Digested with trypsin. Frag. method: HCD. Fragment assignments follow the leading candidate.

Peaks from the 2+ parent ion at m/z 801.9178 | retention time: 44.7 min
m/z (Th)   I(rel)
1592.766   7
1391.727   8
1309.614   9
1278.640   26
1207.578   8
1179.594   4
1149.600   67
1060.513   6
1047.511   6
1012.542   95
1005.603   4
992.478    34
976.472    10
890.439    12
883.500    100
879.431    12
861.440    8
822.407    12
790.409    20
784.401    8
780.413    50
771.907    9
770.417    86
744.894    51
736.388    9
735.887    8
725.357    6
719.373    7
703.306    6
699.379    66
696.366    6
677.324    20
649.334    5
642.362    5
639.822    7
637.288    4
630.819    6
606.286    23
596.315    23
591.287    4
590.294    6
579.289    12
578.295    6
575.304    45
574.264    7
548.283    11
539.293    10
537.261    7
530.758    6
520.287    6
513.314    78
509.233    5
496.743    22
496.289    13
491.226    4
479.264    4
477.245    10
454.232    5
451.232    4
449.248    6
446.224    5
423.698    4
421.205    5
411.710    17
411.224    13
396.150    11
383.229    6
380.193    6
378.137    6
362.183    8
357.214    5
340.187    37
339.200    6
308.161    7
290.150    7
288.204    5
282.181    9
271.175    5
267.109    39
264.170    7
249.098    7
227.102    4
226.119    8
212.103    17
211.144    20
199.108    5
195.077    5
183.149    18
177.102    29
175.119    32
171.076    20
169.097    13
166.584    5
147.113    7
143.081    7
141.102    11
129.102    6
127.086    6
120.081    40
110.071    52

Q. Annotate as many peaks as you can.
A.
y1 +R 175.119
y2 +L 288.204
y4 +PQ 513.314
y5 +E 642.362
y6 +G 699.379
y7 +A 770.417
y8 +L 883.500
y9 +E 1012.542
y10 +H 1149.600
y10 2+ 575.304
y11 +E 1278.640
y11 2+ 639.822
y12 +L 1391.727
y12 2+ 696.366
y13 2+ +P 744.894
b2 +(+43.01)-AP 212.103
b4 +LE 454.232
b5 +H 591.287
y2-NH3 271.175
y4-NH3 496.289
y11-H2O 2+ 630.819
y13-H2O 2+ 735.887
y13-NH3 2+ 736.388
internal PL-CO 183.149
internal EP-CO 199.108
internal PL 211.144
internal PQ 226.119
internal EP 227.102
internal EH-H2O 249.098
internal EH 267.109
internal PQL 339.200
internal PLE 340.187
internal LEH-H2O 362.183
internal LEH 380.193
internal EHE 396.150
internal HELA 451.232
internal PLEH 477.245
internal LEHE 509.233
internal PLEHE 606.286
internal PLEHEL 719.373
immonium H 110.071

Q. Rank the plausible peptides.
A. (+43.01)-APLEHELAGEPQLR
Confidence in the match: 99%

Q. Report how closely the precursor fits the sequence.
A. theoretical_mz=801.9154; error=+3.0 ppm.

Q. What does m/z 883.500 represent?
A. m/z 883.500 is due to y8, that is, the last 8 residues (LAGEPQLR), charge 1+.